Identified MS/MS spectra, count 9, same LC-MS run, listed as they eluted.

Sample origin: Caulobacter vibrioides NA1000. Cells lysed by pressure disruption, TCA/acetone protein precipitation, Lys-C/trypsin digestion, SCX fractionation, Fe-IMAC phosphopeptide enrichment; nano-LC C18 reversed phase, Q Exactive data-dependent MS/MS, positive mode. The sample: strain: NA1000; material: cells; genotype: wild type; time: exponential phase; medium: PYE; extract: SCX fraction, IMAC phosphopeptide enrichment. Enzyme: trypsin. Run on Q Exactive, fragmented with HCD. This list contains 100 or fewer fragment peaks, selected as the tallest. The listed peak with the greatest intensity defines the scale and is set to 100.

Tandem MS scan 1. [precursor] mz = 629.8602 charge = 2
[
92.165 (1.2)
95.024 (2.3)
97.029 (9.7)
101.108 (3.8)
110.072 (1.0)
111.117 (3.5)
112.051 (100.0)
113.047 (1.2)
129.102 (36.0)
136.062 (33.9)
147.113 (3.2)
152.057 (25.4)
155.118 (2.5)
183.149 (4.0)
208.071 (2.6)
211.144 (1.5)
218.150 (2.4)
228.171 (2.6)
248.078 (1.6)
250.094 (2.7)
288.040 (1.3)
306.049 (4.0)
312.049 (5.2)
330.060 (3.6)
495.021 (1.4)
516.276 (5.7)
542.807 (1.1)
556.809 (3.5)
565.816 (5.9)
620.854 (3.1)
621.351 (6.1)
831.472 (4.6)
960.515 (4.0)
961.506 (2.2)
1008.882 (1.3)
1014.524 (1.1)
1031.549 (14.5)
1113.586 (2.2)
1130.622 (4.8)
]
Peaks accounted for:
* 147.113 = y1 +K
* 218.150 = y2 +A
* 831.472 = y7
* 960.515 = y8 +E
* 1031.549 = y9 +A
* 516.276 = y9++
* 1130.622 = y10 +V
* 565.816 = y10++
* 228.171 = b2 +KV
* 556.809 = b10++
* 129.102 = y1-H2O
* 1014.524 = y9-NH3
* 1113.586 = y10-NH3
* 211.144 = b2-NH3
* 101.108 = a1
* 620.854 = precursor-H2O++
* 621.351 = precursor-NH3++
Leading candidate: KVAESIREQAK
Chance of being right: 99%
Other candidates: n/a
Formula: C53H95N17O18; Order not fixed by the main ion series: S5-Q9

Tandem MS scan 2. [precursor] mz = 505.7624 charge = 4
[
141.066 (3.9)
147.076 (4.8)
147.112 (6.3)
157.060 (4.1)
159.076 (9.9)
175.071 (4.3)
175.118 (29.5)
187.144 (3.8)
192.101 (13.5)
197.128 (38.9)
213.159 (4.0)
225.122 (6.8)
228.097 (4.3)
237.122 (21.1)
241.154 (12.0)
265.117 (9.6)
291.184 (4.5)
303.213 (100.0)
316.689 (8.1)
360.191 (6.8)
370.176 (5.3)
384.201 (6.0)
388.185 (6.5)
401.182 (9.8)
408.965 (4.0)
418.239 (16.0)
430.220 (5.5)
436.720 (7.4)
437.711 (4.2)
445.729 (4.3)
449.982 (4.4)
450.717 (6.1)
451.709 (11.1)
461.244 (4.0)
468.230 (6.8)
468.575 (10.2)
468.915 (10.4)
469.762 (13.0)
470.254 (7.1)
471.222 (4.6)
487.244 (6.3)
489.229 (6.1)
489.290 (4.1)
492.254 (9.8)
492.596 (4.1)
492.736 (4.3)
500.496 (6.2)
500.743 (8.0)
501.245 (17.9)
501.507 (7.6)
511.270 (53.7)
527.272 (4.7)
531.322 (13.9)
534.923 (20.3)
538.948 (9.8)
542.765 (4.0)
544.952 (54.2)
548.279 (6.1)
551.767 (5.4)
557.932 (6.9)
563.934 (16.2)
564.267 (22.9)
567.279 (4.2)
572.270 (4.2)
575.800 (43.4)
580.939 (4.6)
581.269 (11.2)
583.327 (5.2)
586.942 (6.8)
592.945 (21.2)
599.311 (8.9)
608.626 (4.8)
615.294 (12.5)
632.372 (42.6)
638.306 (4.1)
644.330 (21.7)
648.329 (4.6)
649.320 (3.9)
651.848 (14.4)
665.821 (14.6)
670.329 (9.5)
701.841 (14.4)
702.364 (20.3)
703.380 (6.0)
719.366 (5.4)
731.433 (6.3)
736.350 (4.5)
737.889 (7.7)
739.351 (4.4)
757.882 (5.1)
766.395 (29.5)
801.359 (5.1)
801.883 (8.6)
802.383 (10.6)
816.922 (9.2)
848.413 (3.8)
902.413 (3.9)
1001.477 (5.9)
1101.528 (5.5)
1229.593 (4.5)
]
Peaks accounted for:
* 175.118 = y1 +R
* 303.213 = y2 +K
* 418.239 = y3 +D
* 531.322 = y4 +L
* 632.372 = y5 +T
* 316.689 = y5++
* 731.433 = y6 +V
* 651.848 = y10++
* 702.364 = y11++ +T
* 737.889 = y12++ +A
* 766.395 = y13++ +G
* 511.270 = y13+++
* 816.922 = y14++ +T
* 544.952 = y14+++
* 408.965 = y14++++
* 599.311 = y15+++ +Y
* 225.122 = b2 +(-17.03)-QL
* 388.185 = b3 +Y
* 489.229 = b4 +T
* 757.882 = y13-NH3++
* 370.176 = b3-H2O
* 471.222 = b4-H2O
* 736.350 = b13-H2O++
* 197.128 = a2
* 360.191 = a3
* 501.507 = precursor-NH3++++
* 141.066 = int(TG-H2O)
* 159.076 = int(TG)
* 237.122 = int(YT-CO)
* 265.117 = int(YT)
Leading candidate: (-17.03)-QLYTGATHRDYVTLDKR
Chance of being right: 99%
Other candidates: n/a
Formula: C89H138N26O28; Order not fixed by the main ion series: Q1-L2, H8-Y11

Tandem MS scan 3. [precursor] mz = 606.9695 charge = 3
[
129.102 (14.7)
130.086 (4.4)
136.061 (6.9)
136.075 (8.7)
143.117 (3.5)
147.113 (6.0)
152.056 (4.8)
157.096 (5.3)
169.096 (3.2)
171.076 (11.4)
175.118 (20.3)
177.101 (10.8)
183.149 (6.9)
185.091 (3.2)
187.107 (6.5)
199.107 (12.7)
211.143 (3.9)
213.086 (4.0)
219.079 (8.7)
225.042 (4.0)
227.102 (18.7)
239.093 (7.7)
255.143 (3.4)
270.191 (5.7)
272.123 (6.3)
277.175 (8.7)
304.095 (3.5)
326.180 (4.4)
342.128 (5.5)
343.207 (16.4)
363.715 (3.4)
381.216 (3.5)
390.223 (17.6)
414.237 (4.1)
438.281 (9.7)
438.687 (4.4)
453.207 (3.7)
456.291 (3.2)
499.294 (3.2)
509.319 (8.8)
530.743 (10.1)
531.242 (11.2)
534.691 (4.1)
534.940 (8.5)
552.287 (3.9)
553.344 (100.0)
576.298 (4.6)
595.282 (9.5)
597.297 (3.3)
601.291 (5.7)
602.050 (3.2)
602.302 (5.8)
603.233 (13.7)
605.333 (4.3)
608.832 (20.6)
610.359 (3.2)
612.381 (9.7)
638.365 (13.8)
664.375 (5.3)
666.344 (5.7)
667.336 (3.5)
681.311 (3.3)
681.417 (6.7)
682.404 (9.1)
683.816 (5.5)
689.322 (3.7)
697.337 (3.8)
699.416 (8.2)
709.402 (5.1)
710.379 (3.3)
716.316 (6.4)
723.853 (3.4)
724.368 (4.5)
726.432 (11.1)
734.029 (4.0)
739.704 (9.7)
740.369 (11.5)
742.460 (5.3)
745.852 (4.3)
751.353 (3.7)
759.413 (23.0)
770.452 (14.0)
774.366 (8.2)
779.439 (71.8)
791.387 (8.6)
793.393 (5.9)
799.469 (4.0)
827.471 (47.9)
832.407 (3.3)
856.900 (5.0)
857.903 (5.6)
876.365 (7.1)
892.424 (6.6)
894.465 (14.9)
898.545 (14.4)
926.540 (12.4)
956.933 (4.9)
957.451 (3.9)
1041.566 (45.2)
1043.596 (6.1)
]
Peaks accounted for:
* 175.118 = y1 +R
* 499.294 = y5
* 759.413 = y7 +PY
* 552.287 = y10++ +MGR
* 608.832 = y11++ +L
* 666.344 = y12++ +D
* 723.853 = y13++ +D
* 534.940 = y14+++ +R
* 603.233 = b5
* 716.316 = b6 +L
* 530.743 = b9++ +MGR
* 689.322 = b12++ +PYG
* 745.852 = b13++ +L
* 774.366 = b14++ +G
* 255.143 = y2-NH3
* 793.393 = y14-NH3++
* 857.903 = y15-NH3++
* 601.291 = precursor-NH3+++
* 136.075 = Imm-Y
* 531.242 = b9++ M+1
Leading candidate: SERDDLMGRPYGLGPR
Chance of being right: 99%
Other candidates: n/a
Formula: C76H123N25O25S; Order not fixed by the main ion series: S1-E2, M7-R9, P10-Y11
Likely also present: IRTLGASAGVDPEPLPAR, 3+, precursor 607.34. Ions: b2 270.191, y3 343.207, y4 456.291, y5 553.344, b6 612.381, b8 770.452, y7 779.439, b9 827.471, y8 894.465, b10 926.540, b11 1041.566

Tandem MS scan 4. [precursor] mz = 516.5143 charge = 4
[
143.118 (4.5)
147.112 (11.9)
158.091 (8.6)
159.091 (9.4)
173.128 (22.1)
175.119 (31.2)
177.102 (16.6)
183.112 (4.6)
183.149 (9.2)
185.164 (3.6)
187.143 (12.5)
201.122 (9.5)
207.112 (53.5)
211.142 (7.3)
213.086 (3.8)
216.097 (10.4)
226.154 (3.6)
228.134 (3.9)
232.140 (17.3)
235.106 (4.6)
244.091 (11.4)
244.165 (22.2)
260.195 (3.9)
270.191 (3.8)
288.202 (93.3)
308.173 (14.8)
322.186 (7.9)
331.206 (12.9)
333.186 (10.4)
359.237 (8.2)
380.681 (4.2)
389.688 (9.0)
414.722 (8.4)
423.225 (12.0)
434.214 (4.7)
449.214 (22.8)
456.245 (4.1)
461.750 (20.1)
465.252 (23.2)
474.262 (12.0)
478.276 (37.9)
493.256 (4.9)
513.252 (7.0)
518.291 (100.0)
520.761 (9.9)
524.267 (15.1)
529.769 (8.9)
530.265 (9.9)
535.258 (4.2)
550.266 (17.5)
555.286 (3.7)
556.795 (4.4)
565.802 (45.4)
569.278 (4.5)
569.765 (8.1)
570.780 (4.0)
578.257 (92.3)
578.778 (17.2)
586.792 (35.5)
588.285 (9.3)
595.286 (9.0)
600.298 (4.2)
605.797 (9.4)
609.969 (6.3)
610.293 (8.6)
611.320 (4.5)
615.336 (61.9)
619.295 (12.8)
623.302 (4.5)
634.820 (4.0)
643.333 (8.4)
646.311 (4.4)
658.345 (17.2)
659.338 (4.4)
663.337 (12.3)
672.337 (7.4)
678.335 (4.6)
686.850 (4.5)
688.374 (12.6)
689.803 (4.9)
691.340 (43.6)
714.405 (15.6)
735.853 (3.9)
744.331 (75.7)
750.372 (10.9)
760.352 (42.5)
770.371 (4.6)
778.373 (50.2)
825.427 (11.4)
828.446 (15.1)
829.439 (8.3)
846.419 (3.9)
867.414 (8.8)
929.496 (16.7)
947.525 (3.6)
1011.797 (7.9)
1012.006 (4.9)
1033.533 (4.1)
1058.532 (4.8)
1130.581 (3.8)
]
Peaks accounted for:
* 175.119 = y1 +R
* 232.140 = y2 +G
* 331.206 = y3 +V
* 478.276 = y4 +F
* 615.336 = y5 +H
* 308.173 = y5++
* 714.405 = y6 +V
* 828.446 = y7 +N
* 414.722 = y7++
* 929.496 = y8 +T
* 465.252 = y8++
* 1058.532 = y9 +E
* 529.769 = y9++
* 586.792 = y10++ +N
* 643.333 = y11++ +L
* 686.850 = y12++ +S
* 449.214 = b3 +RYE
* 578.257 = b4 +E
* 691.340 = b5 +L
* 778.373 = b6 +S
* 389.688 = b6++
* 158.091 = y1-NH3
* 456.245 = y8-H2O++
* 520.761 = y9-H2O++
* 634.820 = y11-NH3++
* 678.335 = y12-NH3++
* 760.352 = b6-H2O
* 380.681 = b6-H2O++
* 550.266 = a4
* 750.372 = a6
Leading candidate: RYEELSLNETNVHFVGR
Chance of being right: 99%
Other candidates: n/a
Formula: C90H139N27O29; Order not fixed by the main ion series: R1-E3

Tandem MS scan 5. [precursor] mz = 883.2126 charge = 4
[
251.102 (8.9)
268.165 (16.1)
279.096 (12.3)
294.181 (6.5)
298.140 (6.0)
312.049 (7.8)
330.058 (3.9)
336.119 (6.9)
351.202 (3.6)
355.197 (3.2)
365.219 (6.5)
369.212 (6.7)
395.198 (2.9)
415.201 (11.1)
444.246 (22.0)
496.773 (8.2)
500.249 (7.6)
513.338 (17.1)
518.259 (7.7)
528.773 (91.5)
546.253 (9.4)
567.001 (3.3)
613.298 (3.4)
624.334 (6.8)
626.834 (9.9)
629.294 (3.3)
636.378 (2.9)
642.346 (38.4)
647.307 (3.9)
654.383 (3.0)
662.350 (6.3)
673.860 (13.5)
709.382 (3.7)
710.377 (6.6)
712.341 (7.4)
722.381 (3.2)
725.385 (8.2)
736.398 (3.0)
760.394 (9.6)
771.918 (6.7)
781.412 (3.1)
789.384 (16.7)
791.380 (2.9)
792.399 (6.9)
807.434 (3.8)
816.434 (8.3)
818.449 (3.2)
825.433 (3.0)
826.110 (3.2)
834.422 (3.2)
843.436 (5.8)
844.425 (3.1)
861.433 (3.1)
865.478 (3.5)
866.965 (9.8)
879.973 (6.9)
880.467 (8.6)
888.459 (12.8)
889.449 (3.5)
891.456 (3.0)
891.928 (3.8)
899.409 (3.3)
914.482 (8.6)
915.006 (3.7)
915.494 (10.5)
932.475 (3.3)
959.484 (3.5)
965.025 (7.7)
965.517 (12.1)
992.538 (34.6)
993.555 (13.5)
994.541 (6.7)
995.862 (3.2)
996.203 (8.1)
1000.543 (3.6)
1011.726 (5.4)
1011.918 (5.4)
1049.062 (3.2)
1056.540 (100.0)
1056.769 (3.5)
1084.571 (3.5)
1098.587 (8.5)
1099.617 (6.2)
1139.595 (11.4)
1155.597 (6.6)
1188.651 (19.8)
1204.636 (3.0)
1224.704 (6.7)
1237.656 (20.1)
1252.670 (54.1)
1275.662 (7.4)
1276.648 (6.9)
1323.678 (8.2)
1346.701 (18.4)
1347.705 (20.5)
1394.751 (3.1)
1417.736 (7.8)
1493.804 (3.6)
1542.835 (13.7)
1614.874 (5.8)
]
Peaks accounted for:
* 444.246 = y4
* 642.346 = y6 +PT
* 789.384 = y7 +M(+15.99)
* 395.198 = y7++
* 888.459 = y8 +V
* 959.484 = y9 +A
* 1056.540 = y10 +P
* 528.773 = y10++
* 1155.597 = y11 +V
* 1252.670 = y12 +P
* 626.834 = y12++
* 1323.678 = y13 +A
* 662.350 = y13++
* 1394.751 = y14 +A
* 1493.804 = y15 +V
* 879.973 = y18++ +PPA
* 1084.571 = y32+++
* 279.096 = b2 +YD
* 336.119 = b3 +G
* 546.253 = b5 +PI
* 647.307 = b6 +T
* 861.433 = b8 +TL
* 932.475 = b9 +A
* 1139.595 = b22++
* 792.399 = b23+++ +P
* 1237.656 = b24++ +V
* 825.433 = b24+++
* 914.482 = b27+++ +PAV
* 995.862 = b29+++ +M(+15.99)P
* 624.334 = y6-H2O
* 725.385 = y7-CH4SO
* 992.538 = y10-CH4SO
* 496.773 = y10-CH4SO++
* 629.294 = b6-H2O
* 843.436 = b8-H2O
* 251.102 = a2
* 518.259 = a5
* 268.165 = int(GPI)
* 294.181 = int(PVP)
* 298.140 = int(APE)
* 355.197 = int(EKP)
* 365.219 = int(PPAV)
* 369.212 = int(GPIT)
* 415.201 = int(PAVM(+15.99))
* 613.298 = int(PAVM(+15.99)PT)
* 880.467 = y18++ M+1
* 996.203 = b29+++ M+1
Leading candidate: YDGPITTLAPEAEREKPPAVAAPVPAVM(+15.99)PTPAEK
Chance of being right: 99%
Other candidates: n/a
Formula: C158H253N39O50S; Order not fixed by the main ion series: Y1-D2, P4-I5, T7-L8, P10-K16, P17-A19, P31-K34

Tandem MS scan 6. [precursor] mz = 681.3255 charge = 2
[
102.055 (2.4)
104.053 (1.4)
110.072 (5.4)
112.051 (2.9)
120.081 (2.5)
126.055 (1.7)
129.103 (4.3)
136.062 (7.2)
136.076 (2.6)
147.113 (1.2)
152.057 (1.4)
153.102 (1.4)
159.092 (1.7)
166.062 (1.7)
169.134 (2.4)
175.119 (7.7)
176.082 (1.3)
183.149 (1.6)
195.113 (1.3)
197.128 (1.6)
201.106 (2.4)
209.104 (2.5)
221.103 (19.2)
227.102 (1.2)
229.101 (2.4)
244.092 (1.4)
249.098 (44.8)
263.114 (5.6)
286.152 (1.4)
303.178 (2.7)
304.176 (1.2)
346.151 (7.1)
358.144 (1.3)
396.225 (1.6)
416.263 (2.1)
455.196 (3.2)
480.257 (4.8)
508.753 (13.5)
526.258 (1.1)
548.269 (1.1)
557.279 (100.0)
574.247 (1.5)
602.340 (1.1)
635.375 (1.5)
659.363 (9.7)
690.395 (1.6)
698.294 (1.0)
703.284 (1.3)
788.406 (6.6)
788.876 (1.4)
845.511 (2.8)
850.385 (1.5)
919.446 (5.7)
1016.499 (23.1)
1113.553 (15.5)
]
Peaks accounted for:
* 175.119 = y1 +R
* 303.178 = y2 +Q
* 416.263 = y3 +I
* 602.340 = y4 +W
* 659.363 = y5 +G
* 788.406 = y6 +E
* 919.446 = y7 +M
* 1016.499 = y8 +P
* 508.753 = y8++
* 1113.553 = y9 +P
* 557.279 = y9++
* 249.098 = b2 +(-17.03)-QH
* 346.151 = b3 +P
* 574.247 = b5 +PM
* 703.284 = b6 +E
* 286.152 = y2-NH3
* 548.269 = y9-H2O++
* 221.103 = a2
* 195.113 = int(PP)
* 201.106 = int(PM-CO)
* 229.101 = int(PM)
* 358.144 = int(PME)
* 455.196 = int(PPME)
* 698.294 = int(PPMEGW)
* 102.055 = Imm-E
* 104.053 = Imm-M
* 110.072 = Imm-H
* 159.092 = Imm-W
Leading candidate: (-17.03)-QHPPMEGWIQR
Chance of being right: 99%
Other candidates: n/a
Formula: C61H88N18O16S; Order not fixed by the main ion series: Q1-H2

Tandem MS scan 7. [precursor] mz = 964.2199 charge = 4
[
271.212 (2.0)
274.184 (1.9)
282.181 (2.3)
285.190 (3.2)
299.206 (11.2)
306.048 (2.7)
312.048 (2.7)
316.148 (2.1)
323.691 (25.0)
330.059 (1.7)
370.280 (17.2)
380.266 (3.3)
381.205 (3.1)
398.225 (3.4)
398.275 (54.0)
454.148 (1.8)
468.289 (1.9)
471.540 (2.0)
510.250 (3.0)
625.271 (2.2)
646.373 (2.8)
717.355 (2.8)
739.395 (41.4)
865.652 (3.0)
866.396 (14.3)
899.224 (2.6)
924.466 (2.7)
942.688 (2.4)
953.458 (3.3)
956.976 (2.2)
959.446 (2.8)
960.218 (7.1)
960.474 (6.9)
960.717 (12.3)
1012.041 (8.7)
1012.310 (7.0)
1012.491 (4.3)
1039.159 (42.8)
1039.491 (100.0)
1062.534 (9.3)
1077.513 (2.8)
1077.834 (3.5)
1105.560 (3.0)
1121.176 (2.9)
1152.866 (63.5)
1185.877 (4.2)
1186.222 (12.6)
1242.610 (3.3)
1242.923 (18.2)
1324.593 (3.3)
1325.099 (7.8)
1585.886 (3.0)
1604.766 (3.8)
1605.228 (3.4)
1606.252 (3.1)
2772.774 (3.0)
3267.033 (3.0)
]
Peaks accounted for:
* 646.373 = y5
* 323.691 = y5++
* 381.205 = y6++ +D
* 510.250 = y8++ +EE
* 866.396 = y14++
* 1324.593 = y23++
* 1039.159 = y27+++
* 1077.513 = y28+++ +D
* 1152.866 = y30+++ +PE
* 1185.877 = y31+++ +V
* 1242.610 = y33+++ +GI
* 299.206 = b3 +KGI
* 398.275 = b4 +V
* 739.395 = b7 +PED
* 1604.766 = b29++
* 282.181 = b3-NH3
* 380.266 = b4-H2O
* 271.212 = a3
* 370.280 = a4
* 1039.491 = y27+++ M+1
* 1186.222 = y31+++ M+1
* 1325.099 = y23++ M+1
Leading candidate: KGIVPEDPTLRPASEAGQFEPEVEEEEEDFRAPR
Chance of being right: 90%
Other candidates: n/a
Formula: C167H257N45O60; Order not fixed by the main ion series: G2-I3, P5-E6, P8-R11, P12-E20, P21-E26, F30-R34

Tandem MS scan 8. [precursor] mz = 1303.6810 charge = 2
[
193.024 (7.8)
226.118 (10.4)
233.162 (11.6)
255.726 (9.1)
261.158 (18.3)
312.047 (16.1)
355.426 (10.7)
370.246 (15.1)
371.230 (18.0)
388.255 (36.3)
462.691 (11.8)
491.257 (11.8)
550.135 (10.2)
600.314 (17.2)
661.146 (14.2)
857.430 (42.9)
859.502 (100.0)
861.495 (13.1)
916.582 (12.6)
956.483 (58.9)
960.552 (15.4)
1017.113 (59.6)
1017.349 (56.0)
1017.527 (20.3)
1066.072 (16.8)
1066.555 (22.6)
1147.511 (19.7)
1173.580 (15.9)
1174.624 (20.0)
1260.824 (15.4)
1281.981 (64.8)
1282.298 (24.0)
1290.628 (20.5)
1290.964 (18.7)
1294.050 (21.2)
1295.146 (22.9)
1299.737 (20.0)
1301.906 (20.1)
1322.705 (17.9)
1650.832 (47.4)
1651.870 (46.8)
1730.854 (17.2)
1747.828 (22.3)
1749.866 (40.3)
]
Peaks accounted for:
* 388.255 = y3 +QLK
* 859.502 = y8
* 960.552 = y9 +T
* 1322.705 = y12 +FTN
* 1650.832 = y15 +AEQ
* 1017.527 = y18++ +FHV
* 1066.072 = y19++ +P
* 1173.580 = y21++ +SQ
* 261.158 = b2 +FL
* 857.430 = b7
* 956.483 = b8 +V
* 1747.828 = b15
* 370.246 = y3-H2O
* 371.230 = y3-NH3
* 233.162 = a2
* 1295.146 = precursor-NH3++
* 226.118 = int(QP)
* 600.314 = int(PGAFVQ)
Leading candidate: FLSQPFHVAEQFTNTPGAFVQLK
Chance of being right: 90%
Other candidates: n/a
Formula: C123H180N30O33; Order not fixed by the main ion series: F1-L2, S3-Q4, F6-H7, A9-Q11, F12-N14, P16-V20, Q21-K23

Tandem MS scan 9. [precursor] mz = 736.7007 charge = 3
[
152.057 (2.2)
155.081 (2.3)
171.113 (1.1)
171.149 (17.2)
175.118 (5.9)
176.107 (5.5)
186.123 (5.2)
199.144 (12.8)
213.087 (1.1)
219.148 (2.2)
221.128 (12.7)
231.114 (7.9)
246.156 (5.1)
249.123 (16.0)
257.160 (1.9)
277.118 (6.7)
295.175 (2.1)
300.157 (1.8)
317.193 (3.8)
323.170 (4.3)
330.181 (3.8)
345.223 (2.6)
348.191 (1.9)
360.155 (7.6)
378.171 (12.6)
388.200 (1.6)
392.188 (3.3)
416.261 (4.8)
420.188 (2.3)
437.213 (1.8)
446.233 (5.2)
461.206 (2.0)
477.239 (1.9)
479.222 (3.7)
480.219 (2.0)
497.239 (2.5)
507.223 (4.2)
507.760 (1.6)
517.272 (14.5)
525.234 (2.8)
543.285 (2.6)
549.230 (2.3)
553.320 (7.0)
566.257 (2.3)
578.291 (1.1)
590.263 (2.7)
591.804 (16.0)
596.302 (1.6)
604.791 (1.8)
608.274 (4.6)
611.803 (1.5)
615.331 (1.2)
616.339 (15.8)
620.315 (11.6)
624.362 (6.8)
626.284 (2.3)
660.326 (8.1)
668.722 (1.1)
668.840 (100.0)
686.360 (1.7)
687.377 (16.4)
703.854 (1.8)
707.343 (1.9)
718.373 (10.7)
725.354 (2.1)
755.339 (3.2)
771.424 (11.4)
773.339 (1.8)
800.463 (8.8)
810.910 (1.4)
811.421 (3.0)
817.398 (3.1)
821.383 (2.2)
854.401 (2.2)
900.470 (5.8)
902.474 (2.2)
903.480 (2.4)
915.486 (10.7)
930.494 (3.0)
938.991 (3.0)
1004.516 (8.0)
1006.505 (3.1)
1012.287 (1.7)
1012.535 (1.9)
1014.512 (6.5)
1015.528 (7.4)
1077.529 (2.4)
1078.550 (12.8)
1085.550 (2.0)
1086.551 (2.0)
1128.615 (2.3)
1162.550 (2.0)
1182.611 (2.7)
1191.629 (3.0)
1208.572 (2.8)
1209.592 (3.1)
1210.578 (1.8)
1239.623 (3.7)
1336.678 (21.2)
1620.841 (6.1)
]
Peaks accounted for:
* 175.118 = y1 +R
* 246.156 = y2 +A
* 345.223 = y3 +V
* 416.261 = y4 +A
* 553.320 = y5 +H
* 624.362 = y6 +A
* 771.424 = y7 +F
* 900.470 = y8 +E
* 1014.512 = y9 +N
* 507.760 = y9++
* 1085.550 = y10 +A
* 543.285 = y10++
* 1182.611 = y11 +P
* 591.804 = y11++
* 1239.623 = y12 +G
* 620.315 = y12++
* 1336.678 = y13 +P
* 668.840 = y13++
* 718.373 = y14++ +V
* 249.123 = b2 +FT
* 525.234 = b4 +FE
* 626.284 = b5 +T
* 611.803 = y12-NH3++
* 660.326 = y13-NH3++
* 231.114 = b2-H2O
* 507.223 = b4-H2O
* 608.274 = b5-H2O
* 755.339 = b6-H2O
* 854.401 = b7-H2O
* 221.128 = a2
* 497.239 = a4
* 155.081 = int(PG)
* 171.113 = int(AV)
* 277.118 = int(FE)
* 323.170 = int(PGPA)
* 330.181 = int(TFV-H2O)
* 348.191 = int(TFV)
* 437.213 = int(PGPAN)
* 566.257 = int(PGPANE)
* 1086.551 = y10 M+1
Leading candidate: FTFETFVPGPANEFAHAVAR
Chance of being right: 98%
Other candidates: n/a
Formula: C104H146N26O28; Order not fixed by the main ion series: F1-T2, F3-E4
Likely also present: VVMAGKPFGQIYDLAVAEAAR, 3+, precursor 736.06. Ions: b2 199.144, y3 317.193, y4 446.233, y5 517.272, y6 616.339, y7 687.377, y8 800.463, y9 915.486, y10 1078.550, b11 1128.615, y11 1191.629, y15 1620.841